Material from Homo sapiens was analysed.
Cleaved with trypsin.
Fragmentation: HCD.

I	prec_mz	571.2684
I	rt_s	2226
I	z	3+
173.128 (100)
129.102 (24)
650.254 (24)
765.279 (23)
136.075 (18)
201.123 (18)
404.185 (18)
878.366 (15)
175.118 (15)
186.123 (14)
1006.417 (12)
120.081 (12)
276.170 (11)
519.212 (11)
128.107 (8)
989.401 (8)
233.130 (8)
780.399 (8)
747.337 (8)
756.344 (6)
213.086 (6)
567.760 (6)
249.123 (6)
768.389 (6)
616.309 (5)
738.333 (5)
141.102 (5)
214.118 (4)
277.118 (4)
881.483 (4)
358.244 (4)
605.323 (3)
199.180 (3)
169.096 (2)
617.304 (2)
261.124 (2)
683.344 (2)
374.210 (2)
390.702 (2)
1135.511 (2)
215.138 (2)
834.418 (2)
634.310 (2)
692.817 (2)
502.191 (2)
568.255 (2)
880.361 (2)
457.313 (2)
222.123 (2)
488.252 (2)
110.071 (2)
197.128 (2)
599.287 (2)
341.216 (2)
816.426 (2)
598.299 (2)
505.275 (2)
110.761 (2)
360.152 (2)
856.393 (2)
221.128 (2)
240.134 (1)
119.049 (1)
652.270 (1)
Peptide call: SIETFKQIDMDNDR
ID confidence: secure, 99%
Molecular formula: C71H114N20O27S; Source protein: Peptidyl-prolyl cis-trans isomerase FKBP7 (FKBP7, Q9Y680); Location: 150-163; Stretches of unproven order: S1-I2, E3-F5, N12-D13
Identified fragments:
120.081 → imm(F)
173.128 → a2+
175.118 → y1+
201.123 → b2+
221.128 → int(TF-CO)
249.123 → int(TF)
276.170 → int(FK)
404.185 → y3+
502.191 → y4-NH3+
505.275 → int(TFKQ)
519.212 → y4+
567.760 → y9++
650.254 → y5+
747.337 → y12-H2O++
756.344 → y12++
765.279 → y6+
816.426 → b7-H2O+
856.393 → parent++
878.366 → y7+
989.401 → y8-NH3+
1006.417 → y8+